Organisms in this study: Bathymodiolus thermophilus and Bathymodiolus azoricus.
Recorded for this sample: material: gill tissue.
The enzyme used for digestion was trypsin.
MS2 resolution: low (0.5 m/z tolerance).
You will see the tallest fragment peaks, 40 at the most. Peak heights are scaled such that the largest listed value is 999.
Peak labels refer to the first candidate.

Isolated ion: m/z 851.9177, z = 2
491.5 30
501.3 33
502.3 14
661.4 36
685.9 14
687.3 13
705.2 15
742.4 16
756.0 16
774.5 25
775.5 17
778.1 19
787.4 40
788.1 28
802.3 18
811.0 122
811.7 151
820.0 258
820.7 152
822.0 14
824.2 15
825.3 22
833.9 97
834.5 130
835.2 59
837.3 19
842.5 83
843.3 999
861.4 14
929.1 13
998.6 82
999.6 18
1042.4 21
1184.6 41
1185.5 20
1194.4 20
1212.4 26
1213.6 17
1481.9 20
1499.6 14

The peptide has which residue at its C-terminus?
Lysine [K].

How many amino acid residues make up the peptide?
A total of 16 residues.

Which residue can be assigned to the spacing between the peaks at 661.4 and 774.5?
The gap amounts to 113.1; the matching residue is leucine or isoleucine (L/I) at residue mass 113.1.

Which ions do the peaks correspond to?
mz,ion
501.3,b(5)-18
661.4,y(7)
774.5,y(8)
787.4,y(15)^2
825.3,b(7)-17
842.5,b(7)
843.3,p-18^2
998.6,y(10)
999.6,y(10) 13C
1042.4,b(9)
1212.4,b(11)
1213.6,b(11) 13C

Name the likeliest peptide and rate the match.
- EGM[+15.9949]NAWHSLGLSTVGK	0.99

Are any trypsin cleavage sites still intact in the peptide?
It has none.

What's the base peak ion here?
m/z 843.3, ion p-18^2, the whole peptide after loss of water.